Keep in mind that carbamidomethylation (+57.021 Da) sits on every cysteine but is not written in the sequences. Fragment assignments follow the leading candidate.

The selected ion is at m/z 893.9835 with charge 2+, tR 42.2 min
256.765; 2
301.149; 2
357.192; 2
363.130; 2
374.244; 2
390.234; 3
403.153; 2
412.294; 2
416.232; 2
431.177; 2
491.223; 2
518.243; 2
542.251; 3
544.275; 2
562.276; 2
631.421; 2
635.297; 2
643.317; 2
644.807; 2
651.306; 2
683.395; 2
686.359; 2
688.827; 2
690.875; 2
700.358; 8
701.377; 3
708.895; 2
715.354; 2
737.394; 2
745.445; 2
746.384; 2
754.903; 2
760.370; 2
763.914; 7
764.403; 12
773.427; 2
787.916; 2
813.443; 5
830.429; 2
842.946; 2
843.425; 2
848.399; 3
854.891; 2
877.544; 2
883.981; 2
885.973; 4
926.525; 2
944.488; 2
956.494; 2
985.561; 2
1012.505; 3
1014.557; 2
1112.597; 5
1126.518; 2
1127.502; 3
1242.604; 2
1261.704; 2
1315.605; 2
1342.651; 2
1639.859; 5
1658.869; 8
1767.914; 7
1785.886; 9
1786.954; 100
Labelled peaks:
  374.244 b3
  700.358 y5
  754.903 y13-H2O 2+
  763.914 y13 2+
  813.443 y6
  843.425 b8-H2O
  926.525 y7
  956.494 b9-H2O
  1112.597 y9
  1639.859 y14
  1786.954 p
Peptide call: FIIATEEGILHEMRK (confidence 0.90)
Modified residues: none
Molecular formula: C80H131N21O23S
Explained intensity: 51%
Source protein: Quinolinate synthase (nadA, A0A3M7L5C0)
Residues: 256-270
Organism: Chryseobacterium nematophagum
Order taken from the database: A4-E6, E7-G8, H11-K15

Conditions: The sample originates from Chryseobacterium nematophagum. The protein sample was treated with trypsin for digestion. Run on timsTOF HT.